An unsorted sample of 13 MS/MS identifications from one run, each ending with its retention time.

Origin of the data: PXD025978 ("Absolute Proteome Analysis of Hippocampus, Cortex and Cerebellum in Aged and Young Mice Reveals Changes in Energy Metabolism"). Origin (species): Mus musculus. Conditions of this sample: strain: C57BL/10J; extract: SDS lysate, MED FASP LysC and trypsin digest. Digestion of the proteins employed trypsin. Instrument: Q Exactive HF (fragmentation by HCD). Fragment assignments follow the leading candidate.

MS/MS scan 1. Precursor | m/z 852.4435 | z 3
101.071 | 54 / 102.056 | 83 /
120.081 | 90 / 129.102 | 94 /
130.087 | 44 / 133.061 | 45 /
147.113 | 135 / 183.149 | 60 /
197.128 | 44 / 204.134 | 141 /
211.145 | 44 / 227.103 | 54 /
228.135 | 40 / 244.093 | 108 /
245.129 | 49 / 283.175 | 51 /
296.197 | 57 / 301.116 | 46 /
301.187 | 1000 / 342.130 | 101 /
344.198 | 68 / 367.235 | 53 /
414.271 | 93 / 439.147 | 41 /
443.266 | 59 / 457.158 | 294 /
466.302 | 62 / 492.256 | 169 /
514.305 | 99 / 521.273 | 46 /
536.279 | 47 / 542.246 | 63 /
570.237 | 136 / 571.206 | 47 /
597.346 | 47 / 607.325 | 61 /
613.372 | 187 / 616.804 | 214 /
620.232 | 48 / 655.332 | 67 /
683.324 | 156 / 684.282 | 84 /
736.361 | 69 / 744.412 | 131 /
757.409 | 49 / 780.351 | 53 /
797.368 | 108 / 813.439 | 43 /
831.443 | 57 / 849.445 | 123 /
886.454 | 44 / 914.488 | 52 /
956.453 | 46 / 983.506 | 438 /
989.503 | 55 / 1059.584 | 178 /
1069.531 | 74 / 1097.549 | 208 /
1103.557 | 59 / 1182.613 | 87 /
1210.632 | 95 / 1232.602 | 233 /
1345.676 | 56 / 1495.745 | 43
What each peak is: 147.113 y1, 204.134 y2, 301.187 y3, 414.271 y4, 757.409 y7, 886.454 y8, 983.506 y9, 492.256 y9++, 1097.549 y10, 1210.632 y11, 245.129 b2, 344.198 b3, 443.266 b4, 514.305 b5, 613.372 b6, 744.412 b7, 831.443 b8, 1103.557 b11, 1232.602 b12, 1345.676 b13, 129.102 y1-H2O, 130.087 y1-NH3, 283.175 y3-H2O, 813.439 b8-H2O, 914.488 b9-H2O, 183.149 internal LP-CO, 197.128 internal PV, 211.145 internal LP, 227.103 internal PE, 228.135 internal LN, 244.093 internal NE, 296.197 internal PVV, 301.116 internal GNE, 342.130 internal PED, 367.235 internal PVVA, 457.158 internal PEDD, 466.302 internal PVVAV, 570.237 internal PEDDL, 597.346 internal PVVAVM, 683.324 internal PEDDLL, 102.056 imm(E), 120.081 imm(F)
Match: FPVVAVMSTGNELLNPEDDLLPGK
Confidence: probable, 95%
Runners-up: none close
RT (min): 105.1

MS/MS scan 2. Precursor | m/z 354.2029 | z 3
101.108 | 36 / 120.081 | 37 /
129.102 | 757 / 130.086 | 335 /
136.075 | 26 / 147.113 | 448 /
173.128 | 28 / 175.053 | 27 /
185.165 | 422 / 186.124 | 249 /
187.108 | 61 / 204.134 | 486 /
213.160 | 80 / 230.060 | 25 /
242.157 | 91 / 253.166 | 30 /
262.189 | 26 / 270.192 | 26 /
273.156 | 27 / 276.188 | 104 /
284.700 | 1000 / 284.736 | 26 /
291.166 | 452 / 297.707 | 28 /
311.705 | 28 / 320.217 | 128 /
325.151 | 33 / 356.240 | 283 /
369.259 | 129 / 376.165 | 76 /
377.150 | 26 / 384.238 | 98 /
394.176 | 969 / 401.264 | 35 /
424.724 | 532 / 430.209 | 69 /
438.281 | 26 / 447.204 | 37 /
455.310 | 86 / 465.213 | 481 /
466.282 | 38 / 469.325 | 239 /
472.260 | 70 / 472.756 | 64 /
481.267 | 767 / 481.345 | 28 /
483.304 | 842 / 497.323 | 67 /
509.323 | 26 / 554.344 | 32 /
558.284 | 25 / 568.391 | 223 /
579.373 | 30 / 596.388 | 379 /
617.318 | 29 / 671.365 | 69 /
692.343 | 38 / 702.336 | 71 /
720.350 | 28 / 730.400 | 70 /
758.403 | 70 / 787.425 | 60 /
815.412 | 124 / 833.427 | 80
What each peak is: 147.113 y1, 204.134 y2, 291.166 y3, 394.176 y4, 465.213 y5, 692.343 y7, 424.724 y8++, 481.267 y9++, 213.160 b2, 369.259 b3, 483.304 b4, 242.157 b4++, 596.388 b5, 129.102 y1-H2O, 130.086 y1-NH3, 186.124 y2-H2O, 187.108 y2-NH3, 273.156 y3-H2O, 376.165 y4-H2O, 377.150 y4-NH3, 447.204 y5-H2O, 472.260 y9-H2O++, 472.756 y9-NH3++, 466.282 b4-NH3, 185.165 a2, 455.310 a4, 568.391 a5, 175.053 internal AC, 270.192 internal IR, 384.238 internal IRN, 497.323 internal IRNI, 101.108 imm(K)
Match: VIRNIACSGK
Confidence: confident, 99%
Runners-up: none close
RT (min): 24.9

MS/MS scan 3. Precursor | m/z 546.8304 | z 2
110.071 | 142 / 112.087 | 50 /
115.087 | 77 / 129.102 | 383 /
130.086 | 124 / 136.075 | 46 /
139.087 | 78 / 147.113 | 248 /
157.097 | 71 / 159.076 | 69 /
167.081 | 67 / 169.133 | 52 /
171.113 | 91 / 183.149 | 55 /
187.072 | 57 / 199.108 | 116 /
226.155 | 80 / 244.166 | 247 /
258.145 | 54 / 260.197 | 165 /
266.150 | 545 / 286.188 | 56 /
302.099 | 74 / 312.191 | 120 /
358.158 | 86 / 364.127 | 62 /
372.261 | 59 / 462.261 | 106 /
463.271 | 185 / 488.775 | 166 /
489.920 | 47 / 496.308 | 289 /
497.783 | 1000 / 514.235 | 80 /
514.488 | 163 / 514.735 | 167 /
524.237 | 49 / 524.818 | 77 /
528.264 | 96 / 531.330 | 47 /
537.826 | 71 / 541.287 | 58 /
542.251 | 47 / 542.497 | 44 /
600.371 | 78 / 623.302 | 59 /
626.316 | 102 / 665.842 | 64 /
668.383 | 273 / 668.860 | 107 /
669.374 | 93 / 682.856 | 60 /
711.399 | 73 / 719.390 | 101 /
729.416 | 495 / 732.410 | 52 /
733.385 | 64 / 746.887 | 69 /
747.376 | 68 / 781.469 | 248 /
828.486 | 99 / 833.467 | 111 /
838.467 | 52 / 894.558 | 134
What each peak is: 147.113 y1, 260.197 y2, 531.330 y4, 668.383 y5, 781.469 y6, 894.558 y7, 496.308 y8++, 199.108 b2, 312.191 b3, 833.467 b7, 129.102 y1-H2O, 130.086 y1-NH3, 171.113 a2, 537.826 precursor-H2O++, 110.071 imm(H), 112.087 imm(R-NH3)
Match: TPIIHRDLK
Confidence: confident, 99%
Runners-up: none close
RT (min): 26.5

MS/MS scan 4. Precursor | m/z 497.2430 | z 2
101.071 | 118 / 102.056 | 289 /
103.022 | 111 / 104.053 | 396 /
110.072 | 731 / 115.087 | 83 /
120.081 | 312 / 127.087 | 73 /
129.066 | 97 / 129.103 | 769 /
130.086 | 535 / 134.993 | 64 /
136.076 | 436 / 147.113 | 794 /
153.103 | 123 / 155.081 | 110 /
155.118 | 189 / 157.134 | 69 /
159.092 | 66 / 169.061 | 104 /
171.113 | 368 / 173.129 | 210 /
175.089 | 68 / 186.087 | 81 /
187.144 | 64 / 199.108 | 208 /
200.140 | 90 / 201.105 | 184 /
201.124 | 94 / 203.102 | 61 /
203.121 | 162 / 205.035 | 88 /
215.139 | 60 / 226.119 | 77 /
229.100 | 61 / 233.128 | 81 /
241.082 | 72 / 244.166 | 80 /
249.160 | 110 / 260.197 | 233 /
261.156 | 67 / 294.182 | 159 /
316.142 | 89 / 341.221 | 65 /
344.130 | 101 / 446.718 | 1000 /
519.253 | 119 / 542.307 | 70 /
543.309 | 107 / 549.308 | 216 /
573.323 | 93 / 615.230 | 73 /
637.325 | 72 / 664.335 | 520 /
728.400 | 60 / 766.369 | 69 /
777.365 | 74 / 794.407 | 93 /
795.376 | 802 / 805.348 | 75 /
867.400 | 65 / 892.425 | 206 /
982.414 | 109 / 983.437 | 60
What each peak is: 147.113 y1, 260.197 y2, 549.308 y5, 664.335 y6, 795.376 y7, 892.425 y8, 446.718 y8++, 199.108 b2, 129.103 y1-H2O, 130.086 y1-NH3, 201.124 y4-NH3++, 777.365 y7-H2O, 615.230 b6-H2O, 171.113 a2, 187.144 internal TI-CO, 201.105 internal PM-CO, 215.139 internal TI, 229.100 internal PM, 344.130 internal PMD, 104.053 imm(M)
Match: TPMDMGTIK
Confidence: confident, 99%
Runners-up: none close
RT (min): 49.0

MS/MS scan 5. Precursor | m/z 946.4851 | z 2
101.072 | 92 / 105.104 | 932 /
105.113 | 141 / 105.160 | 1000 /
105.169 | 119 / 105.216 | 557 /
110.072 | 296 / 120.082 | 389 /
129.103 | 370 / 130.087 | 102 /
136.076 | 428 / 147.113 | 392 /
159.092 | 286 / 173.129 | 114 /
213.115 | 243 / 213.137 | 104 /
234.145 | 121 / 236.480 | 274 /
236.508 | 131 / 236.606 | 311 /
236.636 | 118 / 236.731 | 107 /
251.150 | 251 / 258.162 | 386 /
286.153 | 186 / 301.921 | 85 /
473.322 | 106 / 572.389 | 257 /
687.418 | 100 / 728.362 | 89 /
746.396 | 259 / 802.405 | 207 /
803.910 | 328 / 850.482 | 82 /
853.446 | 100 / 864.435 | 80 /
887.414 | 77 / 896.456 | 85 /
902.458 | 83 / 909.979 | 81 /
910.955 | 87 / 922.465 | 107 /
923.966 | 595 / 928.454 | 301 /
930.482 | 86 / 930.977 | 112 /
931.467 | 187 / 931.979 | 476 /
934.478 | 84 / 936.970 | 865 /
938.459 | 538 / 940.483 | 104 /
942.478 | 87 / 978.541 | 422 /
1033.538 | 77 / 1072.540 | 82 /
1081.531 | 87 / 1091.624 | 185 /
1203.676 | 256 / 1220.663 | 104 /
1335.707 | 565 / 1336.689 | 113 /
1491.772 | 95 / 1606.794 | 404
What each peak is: 147.113 y1, 473.322 y4, 572.389 y5, 687.418 y6, 850.482 y7, 978.541 y8, 1091.624 y9, 1220.663 y10, 1335.707 y11, 1491.772 y13, 746.396 y13++, 803.910 y14++, 853.446 y15++, 286.153 b2, 129.103 y1-H2O, 130.087 y1-NH3, 864.435 b15-H2O++, 258.162 a2, 101.072 imm(Q), 136.076 imm(Y), 159.092 imm(W)
Match: WVDGVDEIQYDVGRIK
Confidence: confident, 99%
Runners-up: none close
RT (min): 83.7

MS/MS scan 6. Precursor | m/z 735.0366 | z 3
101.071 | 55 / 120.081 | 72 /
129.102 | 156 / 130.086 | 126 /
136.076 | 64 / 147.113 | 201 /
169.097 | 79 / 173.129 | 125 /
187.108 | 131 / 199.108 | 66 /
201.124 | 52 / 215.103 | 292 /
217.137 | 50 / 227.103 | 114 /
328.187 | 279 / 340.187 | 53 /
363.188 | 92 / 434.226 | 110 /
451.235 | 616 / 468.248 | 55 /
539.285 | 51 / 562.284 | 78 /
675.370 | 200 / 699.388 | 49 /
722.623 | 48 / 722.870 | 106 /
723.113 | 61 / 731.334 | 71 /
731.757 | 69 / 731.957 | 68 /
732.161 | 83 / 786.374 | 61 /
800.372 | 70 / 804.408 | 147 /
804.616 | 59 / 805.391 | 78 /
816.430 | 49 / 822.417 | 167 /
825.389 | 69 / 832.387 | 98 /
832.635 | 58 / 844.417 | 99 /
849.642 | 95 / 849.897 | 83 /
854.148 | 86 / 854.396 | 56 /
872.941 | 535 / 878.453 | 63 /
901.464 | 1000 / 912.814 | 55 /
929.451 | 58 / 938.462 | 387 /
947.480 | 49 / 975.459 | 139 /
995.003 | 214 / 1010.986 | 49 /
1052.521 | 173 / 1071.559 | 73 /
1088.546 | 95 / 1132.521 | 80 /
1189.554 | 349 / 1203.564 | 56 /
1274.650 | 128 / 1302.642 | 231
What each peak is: 147.113 y1, 363.188 y3, 434.226 y4, 562.284 y5, 675.370 y6, 804.408 y7, 901.464 y8, 451.235 y8++, 822.417 y15++, 872.941 y16++, 938.462 y17++, 995.003 y18++, 1052.521 y19++, 215.103 b2, 328.187 b3, 1132.521 b10, 1189.554 b11, 1302.642 b12, 129.102 y1-H2O, 130.086 y1-NH3, 929.451 y17-H2O++, 187.108 a2, 1274.650 a12, 199.108 internal PE-CO, 227.103 internal PE, 340.187 internal IPE, 468.248 internal PELQ, 539.285 internal PELQA, 101.071 imm(Q)
Match: VDLMTSERAEGIPELQASEK
Confidence: confident, 99%
Runners-up: none close
RT (min): 74.6

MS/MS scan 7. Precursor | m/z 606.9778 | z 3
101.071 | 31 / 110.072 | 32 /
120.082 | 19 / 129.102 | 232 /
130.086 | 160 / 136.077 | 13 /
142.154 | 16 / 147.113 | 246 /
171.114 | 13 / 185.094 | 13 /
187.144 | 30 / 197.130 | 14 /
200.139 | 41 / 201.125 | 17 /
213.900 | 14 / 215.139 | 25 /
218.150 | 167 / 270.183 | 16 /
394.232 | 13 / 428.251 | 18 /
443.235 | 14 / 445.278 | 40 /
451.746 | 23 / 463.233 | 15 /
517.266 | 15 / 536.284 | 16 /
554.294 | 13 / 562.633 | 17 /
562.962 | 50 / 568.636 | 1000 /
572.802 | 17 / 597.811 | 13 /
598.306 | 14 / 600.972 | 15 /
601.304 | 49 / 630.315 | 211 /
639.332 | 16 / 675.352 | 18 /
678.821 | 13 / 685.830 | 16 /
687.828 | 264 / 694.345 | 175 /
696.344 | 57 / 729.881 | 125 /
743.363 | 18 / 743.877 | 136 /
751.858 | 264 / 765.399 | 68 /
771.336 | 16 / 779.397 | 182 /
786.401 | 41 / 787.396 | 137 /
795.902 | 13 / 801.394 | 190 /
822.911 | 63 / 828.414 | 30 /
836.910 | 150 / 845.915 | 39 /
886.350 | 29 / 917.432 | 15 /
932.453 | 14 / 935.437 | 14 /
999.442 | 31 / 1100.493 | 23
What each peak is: 147.113 y1, 218.150 y2, 445.278 y4, 786.401 y7, 917.432 y8, 675.352 y11++, 536.284 y13+++, 568.636 y14+++, 451.746 b7++, 517.266 b8++, 630.315 b10++, 687.828 b11++, 751.858 b12++, 801.394 b13++, 836.910 b14++, 129.102 y1-H2O, 130.086 y1-NH3, 200.139 y2-H2O, 201.125 y2-NH3, 428.251 y4-NH3, 443.235 b7-NH3++, 678.821 b11-H2O++, 185.094 a2, 600.972 precursor-H2O+++, 601.304 precursor-NH3+++, 171.114 internal VA, 101.071 imm(Q), 136.077 imm(Y)
Match: DPTRIYRMPEDQVAK
Confidence: confident, 99%
Runners-up: none close
RT (min): 48.2

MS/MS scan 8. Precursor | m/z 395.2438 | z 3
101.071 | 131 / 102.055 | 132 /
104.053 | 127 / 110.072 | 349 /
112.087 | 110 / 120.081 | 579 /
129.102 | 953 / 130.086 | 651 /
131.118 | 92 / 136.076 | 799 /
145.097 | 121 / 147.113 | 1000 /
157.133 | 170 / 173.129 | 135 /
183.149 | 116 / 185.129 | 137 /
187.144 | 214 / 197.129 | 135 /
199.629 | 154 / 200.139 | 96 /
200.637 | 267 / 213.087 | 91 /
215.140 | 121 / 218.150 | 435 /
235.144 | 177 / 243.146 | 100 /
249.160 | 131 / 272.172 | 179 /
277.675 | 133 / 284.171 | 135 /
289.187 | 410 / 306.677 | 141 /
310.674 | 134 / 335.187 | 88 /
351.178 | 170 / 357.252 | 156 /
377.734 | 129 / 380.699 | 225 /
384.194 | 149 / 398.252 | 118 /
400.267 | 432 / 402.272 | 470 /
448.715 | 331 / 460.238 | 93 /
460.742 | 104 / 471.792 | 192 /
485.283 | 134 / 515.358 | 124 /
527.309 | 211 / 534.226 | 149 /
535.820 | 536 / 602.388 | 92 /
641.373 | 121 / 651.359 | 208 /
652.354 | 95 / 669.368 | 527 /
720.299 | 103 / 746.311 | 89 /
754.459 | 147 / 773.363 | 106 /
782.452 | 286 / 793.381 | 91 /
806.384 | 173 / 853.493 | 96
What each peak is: 147.113 y1, 218.150 y2, 289.187 y3, 145.097 y3++, 402.272 y4, 515.358 y5, 602.388 y6, 471.792 y9++, 535.820 y10++, 398.252 b3, 199.629 b3++, 485.283 b4, 243.146 b4++, 669.368 b6, 335.187 b6++, 782.452 b7, 129.102 y1-H2O, 130.086 y1-NH3, 200.139 y2-H2O, 527.309 y10-NH3++, 651.359 b6-H2O, 641.373 a6, 754.459 a7, 157.133 internal LA-CO, 185.129 internal LA, 101.071 imm(Q), 112.087 imm(R-NH3)
Match: LQRSPSILAAK
Confidence: confident, 99%
Runners-up: none close
RT (min): 38.7

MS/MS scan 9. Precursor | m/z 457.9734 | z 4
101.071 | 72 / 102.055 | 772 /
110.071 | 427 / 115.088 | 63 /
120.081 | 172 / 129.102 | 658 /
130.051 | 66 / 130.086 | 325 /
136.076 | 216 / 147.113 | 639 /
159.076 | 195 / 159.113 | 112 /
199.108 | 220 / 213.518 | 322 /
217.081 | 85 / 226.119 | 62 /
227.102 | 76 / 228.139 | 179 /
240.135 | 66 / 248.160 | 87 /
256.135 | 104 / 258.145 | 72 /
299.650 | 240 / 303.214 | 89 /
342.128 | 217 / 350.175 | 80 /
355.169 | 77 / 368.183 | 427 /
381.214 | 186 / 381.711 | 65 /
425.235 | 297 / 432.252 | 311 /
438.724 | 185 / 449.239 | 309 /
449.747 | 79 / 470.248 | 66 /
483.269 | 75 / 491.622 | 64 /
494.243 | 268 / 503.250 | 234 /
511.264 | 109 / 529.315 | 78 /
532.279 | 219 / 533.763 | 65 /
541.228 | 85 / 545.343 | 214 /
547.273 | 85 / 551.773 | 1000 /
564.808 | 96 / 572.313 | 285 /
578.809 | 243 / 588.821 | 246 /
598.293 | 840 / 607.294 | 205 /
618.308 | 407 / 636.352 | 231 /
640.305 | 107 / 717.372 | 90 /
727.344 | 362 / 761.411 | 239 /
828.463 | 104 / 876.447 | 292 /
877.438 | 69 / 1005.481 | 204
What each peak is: 147.113 y1, 303.214 y2, 432.252 y3, 545.343 y4, 761.411 y6, 381.214 y6++, 876.447 y7, 438.724 y7++, 1005.481 y8, 503.250 y8++, 551.773 y9++, 368.183 y9+++, 483.269 b5, 598.293 b6, 299.650 b6++, 727.344 b7, 129.102 y1-H2O, 130.086 y1-NH3, 494.243 y8-H2O++, 607.294 y10-H2O++, 355.169 b7-H2O++, 199.108 internal EP-CO, 217.081 internal SE, 227.102 internal EP, 342.128 internal DEP, 511.264 internal PRAAD, 640.305 internal PRAADE, 102.055 imm(E)
Match: SPRAADEPEDSELERK
Confidence: confident, 99%
Runners-up: none close
RT (min): 25.8

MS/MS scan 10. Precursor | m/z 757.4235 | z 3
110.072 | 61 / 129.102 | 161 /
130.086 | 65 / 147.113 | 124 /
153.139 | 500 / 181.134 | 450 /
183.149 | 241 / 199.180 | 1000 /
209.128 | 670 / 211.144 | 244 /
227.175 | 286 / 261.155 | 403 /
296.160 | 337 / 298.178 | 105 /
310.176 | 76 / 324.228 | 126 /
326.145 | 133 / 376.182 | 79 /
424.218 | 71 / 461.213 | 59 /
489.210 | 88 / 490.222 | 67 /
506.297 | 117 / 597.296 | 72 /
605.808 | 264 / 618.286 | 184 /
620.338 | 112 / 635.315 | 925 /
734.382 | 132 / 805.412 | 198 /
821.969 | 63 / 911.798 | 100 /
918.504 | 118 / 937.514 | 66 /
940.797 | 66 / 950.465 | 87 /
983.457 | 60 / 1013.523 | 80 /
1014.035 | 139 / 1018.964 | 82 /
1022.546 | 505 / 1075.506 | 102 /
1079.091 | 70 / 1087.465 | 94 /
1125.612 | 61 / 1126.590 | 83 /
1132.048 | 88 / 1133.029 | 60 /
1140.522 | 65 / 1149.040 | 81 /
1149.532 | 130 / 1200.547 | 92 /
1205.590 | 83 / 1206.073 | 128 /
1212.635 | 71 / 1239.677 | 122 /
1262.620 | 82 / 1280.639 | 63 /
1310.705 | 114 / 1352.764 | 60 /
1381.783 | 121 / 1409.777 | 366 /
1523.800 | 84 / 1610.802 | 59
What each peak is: 147.113 y1, 310.176 y2, 424.218 y3, 635.315 y5, 734.382 y6, 918.504 y8, 821.969 y14++, 1022.546 y18++, 1079.091 y19++, 227.175 b2, 1239.677 b11, 620.338 b11++, 1352.764 b12, 129.102 y1-H2O, 130.086 y1-NH3, 618.286 y5-NH3, 1014.035 y18-NH3++, 199.180 a2, 326.145 internal PNN, 489.210 internal PNNY
Match: IIGNTENLVRELLAVPNNYK
Confidence: confident, 99%
Runners-up: none close
RT (min): 104.6

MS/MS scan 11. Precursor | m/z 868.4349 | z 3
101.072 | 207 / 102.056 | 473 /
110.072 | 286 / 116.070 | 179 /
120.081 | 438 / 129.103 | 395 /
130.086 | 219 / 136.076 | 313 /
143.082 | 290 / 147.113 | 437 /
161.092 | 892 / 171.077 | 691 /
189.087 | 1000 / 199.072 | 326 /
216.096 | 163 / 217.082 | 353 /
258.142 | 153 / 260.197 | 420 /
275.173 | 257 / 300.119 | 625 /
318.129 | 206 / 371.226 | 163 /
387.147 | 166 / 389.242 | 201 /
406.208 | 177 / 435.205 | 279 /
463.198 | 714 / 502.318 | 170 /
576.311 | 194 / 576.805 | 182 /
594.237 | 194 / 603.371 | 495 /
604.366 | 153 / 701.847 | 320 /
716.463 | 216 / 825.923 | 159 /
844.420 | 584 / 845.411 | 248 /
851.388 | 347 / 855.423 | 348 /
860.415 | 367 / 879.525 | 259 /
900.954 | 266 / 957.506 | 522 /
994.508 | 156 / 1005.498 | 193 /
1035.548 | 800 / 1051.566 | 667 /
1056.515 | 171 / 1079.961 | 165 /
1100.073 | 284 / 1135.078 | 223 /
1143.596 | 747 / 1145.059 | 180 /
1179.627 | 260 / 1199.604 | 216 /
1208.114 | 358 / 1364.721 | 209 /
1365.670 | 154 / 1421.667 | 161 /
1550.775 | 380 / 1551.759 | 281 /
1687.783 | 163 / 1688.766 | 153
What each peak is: 147.113 y1, 260.197 y2, 389.242 y3, 502.318 y4, 603.371 y5, 716.463 y6, 879.525 y7, 1051.566 y9, 1179.627 y10, 1364.721 y12, 1550.775 y14, 844.420 y15++, 900.954 y16++, 957.506 y17++, 1035.548 y19++, 1100.073 y20++, 1143.596 y21++, 1208.114 y22++, 189.087 b2, 318.129 b3, 129.103 y1-H2O, 130.086 y1-NH3, 371.226 y3-H2O, 1135.078 y21-NH3++, 1199.604 y22-NH3++, 171.077 b2-H2O, 300.119 b3-H2O, 387.147 b4-H2O, 161.092 a2, 199.072 internal SE-H2O, 217.082 internal SE, 101.072 imm(Q), 102.056 imm(E), 110.072 imm(H), 136.076 imm(Y)
Match: TSESEGVLLHGEGQQGDYITLELK
Confidence: confident, 99%
Runners-up: none close
RT (min): 85.6

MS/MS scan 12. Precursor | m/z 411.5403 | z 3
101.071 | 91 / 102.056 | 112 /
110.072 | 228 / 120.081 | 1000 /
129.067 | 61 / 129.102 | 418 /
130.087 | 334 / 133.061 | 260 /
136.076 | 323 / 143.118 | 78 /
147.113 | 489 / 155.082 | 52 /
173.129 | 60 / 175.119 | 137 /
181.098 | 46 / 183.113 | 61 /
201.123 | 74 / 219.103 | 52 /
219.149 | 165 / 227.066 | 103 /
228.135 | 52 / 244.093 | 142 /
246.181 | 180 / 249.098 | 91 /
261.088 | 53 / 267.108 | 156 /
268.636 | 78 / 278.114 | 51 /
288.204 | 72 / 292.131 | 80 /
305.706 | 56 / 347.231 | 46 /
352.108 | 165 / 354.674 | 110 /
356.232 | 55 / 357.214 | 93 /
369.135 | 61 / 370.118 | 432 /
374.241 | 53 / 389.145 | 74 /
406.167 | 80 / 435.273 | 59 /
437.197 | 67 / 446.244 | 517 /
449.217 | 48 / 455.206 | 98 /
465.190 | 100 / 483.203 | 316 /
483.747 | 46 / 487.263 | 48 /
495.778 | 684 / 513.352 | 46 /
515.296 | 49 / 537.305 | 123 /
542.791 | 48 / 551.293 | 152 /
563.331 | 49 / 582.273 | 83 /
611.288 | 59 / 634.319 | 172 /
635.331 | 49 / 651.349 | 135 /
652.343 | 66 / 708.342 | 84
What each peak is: 147.113 y1, 246.181 y2, 374.241 y3, 537.305 y4, 651.349 y5, 267.108 b2, 370.118 b3, 483.203 b4, 582.273 b5, 129.102 y1-H2O, 130.087 y1-NH3, 356.232 y3-H2O, 357.214 y3-NH3, 634.319 y5-NH3, 249.098 b2-H2O, 352.108 b3-H2O, 465.190 b4-H2O, 102.056 a1, 455.206 a4, 101.071 imm(Q), 110.072 imm(H), 136.076 imm(Y)
Match: EHCIVNYQVK
Confidence: confident, 99%
Runners-up: none close
RT (min): 41.8

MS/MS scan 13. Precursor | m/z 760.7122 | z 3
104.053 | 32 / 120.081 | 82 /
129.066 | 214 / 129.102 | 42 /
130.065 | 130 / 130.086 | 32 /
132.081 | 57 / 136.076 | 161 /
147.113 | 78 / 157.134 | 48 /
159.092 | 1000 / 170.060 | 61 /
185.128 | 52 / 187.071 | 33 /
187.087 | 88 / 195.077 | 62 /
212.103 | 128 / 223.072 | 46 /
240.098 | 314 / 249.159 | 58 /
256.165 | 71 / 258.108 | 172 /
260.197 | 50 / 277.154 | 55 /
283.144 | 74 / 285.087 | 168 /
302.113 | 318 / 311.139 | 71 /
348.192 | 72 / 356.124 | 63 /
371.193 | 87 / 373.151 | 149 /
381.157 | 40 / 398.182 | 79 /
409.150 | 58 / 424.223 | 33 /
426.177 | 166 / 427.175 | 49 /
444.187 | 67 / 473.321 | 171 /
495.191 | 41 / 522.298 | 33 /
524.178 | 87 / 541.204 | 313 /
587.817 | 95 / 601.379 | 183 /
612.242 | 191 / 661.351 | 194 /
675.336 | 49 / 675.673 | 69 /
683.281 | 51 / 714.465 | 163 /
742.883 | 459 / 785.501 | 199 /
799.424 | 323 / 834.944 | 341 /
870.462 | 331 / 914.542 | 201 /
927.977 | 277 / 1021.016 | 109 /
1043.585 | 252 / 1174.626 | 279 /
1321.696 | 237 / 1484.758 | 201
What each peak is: 147.113 y1, 260.197 y2, 473.321 y4, 601.379 y5, 714.465 y6, 785.501 y7, 914.542 y8, 1043.585 y9, 522.298 y9++, 1174.626 y10, 587.817 y10++, 1321.696 y11, 661.351 y11++, 1484.758 y12, 742.883 y12++, 799.424 y13++, 834.944 y14++, 870.462 y15++, 927.977 y16++, 1021.016 y17++, 240.098 b2, 426.177 b3, 541.204 b4, 612.242 b5, 683.281 b6, 129.102 y1-H2O, 130.086 y1-NH3, 223.072 b2-NH3, 409.150 b3-NH3, 524.178 b4-NH3, 212.103 a2, 398.182 a3, 157.134 internal AI-CO, 185.128 internal AI, 187.071 internal DA, 249.159 internal IY-CO, 256.165 internal AAI, 258.108 internal DAA, 277.154 internal IY, 283.144 internal YF-CO, 302.113 internal WD, 311.139 internal YF, 348.192 internal AIY, 371.193 internal DAAI, 373.151 internal WDA, 424.223 internal IYF, 444.187 internal WDAA, 104.053 imm(M), 120.081 imm(F), 136.076 imm(Y), 159.092 imm(W)
Match: (-17.03)-QQWDAAIYFMEEALQGRLK
Confidence: confident, 99%
Runners-up: none close
RT (min): 106.1